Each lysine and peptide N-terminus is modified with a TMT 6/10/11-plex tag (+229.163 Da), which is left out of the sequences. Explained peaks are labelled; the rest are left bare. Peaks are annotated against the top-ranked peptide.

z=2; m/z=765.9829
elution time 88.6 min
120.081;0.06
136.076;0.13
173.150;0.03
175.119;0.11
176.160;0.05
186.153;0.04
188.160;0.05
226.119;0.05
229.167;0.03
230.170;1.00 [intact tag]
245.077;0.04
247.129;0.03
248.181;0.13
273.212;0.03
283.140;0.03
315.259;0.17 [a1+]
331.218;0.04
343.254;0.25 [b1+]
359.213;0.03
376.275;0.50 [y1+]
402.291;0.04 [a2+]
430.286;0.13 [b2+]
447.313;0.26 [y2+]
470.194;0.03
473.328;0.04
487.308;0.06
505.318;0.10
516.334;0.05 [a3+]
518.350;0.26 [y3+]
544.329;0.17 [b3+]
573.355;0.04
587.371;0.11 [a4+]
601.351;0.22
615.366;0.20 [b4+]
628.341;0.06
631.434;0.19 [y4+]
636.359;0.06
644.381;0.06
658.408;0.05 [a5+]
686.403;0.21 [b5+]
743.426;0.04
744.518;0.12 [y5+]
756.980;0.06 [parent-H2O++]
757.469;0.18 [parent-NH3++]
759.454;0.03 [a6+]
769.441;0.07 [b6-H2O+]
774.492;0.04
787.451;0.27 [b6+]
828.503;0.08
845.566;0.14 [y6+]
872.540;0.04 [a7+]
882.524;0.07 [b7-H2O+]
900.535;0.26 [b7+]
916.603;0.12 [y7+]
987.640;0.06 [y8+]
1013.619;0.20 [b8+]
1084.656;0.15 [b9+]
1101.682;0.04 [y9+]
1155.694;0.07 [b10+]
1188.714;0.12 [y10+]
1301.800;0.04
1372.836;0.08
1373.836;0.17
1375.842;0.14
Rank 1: LSNAATLLAAK - 99%
Mods: only the fixed ones; Molecular formula: C63[13C]8H125N15[15N]2O19; Precursor error: -2.2 ppm; Share of listed intensity explained: 72%; Backbone bonds with an ion: 10 of 10; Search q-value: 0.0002; Species: Drosophila melanogaster; Order taken from the database: none

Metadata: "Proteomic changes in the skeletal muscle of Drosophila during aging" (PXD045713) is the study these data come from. Organism(s): Drosophila melanogaster. Sample conditions: run type: fraction series; strain: w1118; material: thorax (skeletal muscle), male; mixed conditions: age 1 week and 8 weeks; fraction: 13. The proteins were cleaved with trypsin. Measured on Orbitrap Fusion (HCD).